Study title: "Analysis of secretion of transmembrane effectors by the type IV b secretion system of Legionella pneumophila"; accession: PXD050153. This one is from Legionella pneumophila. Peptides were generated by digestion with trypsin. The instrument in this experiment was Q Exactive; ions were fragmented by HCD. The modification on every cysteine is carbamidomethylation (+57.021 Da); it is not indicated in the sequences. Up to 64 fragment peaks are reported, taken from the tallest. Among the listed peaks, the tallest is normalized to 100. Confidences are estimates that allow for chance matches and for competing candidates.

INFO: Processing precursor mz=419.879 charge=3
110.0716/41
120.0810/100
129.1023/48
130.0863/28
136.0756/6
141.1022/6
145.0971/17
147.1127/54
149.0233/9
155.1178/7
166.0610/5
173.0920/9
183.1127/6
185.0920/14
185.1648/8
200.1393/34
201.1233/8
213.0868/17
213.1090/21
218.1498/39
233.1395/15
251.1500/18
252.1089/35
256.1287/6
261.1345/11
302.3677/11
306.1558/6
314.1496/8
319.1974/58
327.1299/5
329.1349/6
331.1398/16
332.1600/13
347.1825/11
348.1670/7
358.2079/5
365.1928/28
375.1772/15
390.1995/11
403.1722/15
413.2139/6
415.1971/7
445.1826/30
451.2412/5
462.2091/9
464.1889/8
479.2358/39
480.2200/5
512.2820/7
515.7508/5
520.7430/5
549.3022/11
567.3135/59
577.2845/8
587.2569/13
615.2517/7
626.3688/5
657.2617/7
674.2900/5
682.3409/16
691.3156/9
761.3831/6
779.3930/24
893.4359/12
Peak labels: 120.0810 Imm-F, 567.3135 y5, 319.1974 y3, 147.1127 y1, 129.1023 y1-H2O, 110.0716 Imm-H, 218.1498 y2, 479.2358 b4, 252.1089 int(HN), 200.1393 a2, 365.1928 b3, 130.0863 y1-NH3, 779.3930 y7, 251.1500 int(LH), 145.0971 int(TA-CO), 213.0868 int(PD), 682.3409 y6, 185.0920 int(PD-CO), 893.4359 y8, 347.1825 b3-H2O, 390.1995 y7^2, 549.3022 y5-H2O, 462.2091 b4-NH3, 173.0920 int(TA), 691.3156 b6, 201.1233 y2-NH3, 464.1889 int(HNPD), 348.1670 b3-NH3, 761.3831 y7-H2O, 515.7508 y9^2, 520.7430 b9^2, 327.1299 int(NPD), 451.2412 a4, 674.2900 b6-NH3
Candidate: NLHNPDFTTAK [0.99]
Intensity explained: 73%
Cleavages seen: 8 of 10
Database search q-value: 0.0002
From protein: Flagellar P-ring protein (flgI, Q5ZW64)
Species: Legionella pneumophila
Measured neutral mass: 1256.615 Da
Peptide ends: one end was not made by the enzyme